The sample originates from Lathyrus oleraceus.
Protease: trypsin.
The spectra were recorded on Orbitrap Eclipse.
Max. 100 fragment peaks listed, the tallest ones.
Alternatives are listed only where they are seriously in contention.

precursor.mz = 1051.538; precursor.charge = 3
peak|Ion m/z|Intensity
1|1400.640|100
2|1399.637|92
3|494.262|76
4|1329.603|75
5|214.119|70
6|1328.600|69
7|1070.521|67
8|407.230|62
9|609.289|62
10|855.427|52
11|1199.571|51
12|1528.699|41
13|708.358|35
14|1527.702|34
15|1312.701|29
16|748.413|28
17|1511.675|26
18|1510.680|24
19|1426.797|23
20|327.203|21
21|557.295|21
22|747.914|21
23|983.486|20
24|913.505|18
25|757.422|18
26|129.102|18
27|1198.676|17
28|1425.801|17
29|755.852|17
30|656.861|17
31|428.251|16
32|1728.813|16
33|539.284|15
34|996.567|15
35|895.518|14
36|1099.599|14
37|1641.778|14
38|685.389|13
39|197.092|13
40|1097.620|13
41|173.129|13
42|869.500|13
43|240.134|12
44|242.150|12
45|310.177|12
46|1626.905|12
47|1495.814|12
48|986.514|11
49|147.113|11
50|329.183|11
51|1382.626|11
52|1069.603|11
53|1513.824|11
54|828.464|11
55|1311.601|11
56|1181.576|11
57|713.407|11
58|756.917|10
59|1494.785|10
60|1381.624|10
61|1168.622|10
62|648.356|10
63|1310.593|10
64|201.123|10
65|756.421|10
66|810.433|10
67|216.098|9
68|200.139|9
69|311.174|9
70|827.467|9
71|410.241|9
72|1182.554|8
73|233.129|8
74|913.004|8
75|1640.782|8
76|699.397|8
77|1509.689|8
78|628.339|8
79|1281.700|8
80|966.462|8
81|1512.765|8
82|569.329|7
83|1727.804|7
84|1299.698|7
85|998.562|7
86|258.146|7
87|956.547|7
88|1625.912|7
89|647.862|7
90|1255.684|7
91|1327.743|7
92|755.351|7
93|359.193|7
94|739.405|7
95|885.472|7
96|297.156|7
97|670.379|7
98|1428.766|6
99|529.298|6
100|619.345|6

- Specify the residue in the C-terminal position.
  K, lysine.

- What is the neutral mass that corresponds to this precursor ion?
  That works out to 3151.592 Da: (m/z − 1.00728) × 3.

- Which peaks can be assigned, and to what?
  y1-H2O = 129.102, y1 = 147.113, internal LS-CO = 173.129, b2-NH3 = 197.092, internal LS = 201.123, b2 = 214.119, internal SQ = 216.098, internal EK-H2O = 240.134, internal LQ = 242.150, internal EK = 258.146, y2 = 310.177, internal NIT-H2O = 311.174, b3 = 327.203, internal NIT = 329.183, internal TEK = 359.193, y3 = 407.230, b4-H2O = 410.241, b4 = 428.251, y4 = 494.262, a5 = 529.298, b5-H2O = 539.284, b5 = 557.295, y5 = 609.289, b12-H2O++ = 619.345, b13-H2O++ = 647.862, b13-NH3++ = 648.356, b13++ = 656.861, b6 = 685.389, y6 = 708.358, b14++ = 713.407, b15-H2O++ = 747.914, b15-NH3++ = 748.413, y13-H2O++ = 755.351, b15++ = 756.917, b15++ M+1 = 757.422, y7 = 855.427, b8 = 895.518, b18++ = 913.004, b18++ M+1 = 913.505, y8-NH3 = 966.462, y8 = 983.486, b9 = 996.567, y9 = 1070.521, b10 = 1097.620, b11 = 1198.676, y10 = 1199.571, b12 = 1255.684, y11-H2O = 1310.593, y11-H2O M+1 = 1311.601, b13 = 1312.701, y11 = 1328.600, y11 M+1 = 1329.603, y12-H2O = 1381.624, y12-NH3 = 1382.626, y12 = 1399.637, y12 M+1 = 1400.640, b14 = 1425.801, b14 M+1 = 1426.797, b15-NH3 = 1495.814, y13-H2O = 1509.689, y13-NH3 = 1510.680, y13-NH3 M+1 = 1511.675, y13 = 1527.702, y13 M+1 = 1528.699, b16 = 1625.912, b16 M+1 = 1626.905, y14 = 1640.782, y14 M+1 = 1641.778, y15 = 1727.804

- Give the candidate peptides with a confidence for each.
  1. VNITEKPLTTTGGLSLQAEESQFVDSPYK (almost certain)

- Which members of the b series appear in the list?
  b2, b3, b4, b5, b6, b8, b9, b10, b11, b12, b13, b14, b15, b16 and b18.

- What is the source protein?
  Small ribosomal subunit protein cS22 (KIW84_055717, A0A9D4WWD3, Pisum sativum), residues 135 to 163.

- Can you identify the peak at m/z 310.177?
  The ion y2 gives the peak at m/z 310.177; it corresponds to the last 2 residues (YK), charge 1+.

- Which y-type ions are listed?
  y1, y2, y3, y4, y5, y6, y7, y8, y9, y10, y11, y12, y13, y14 and y15.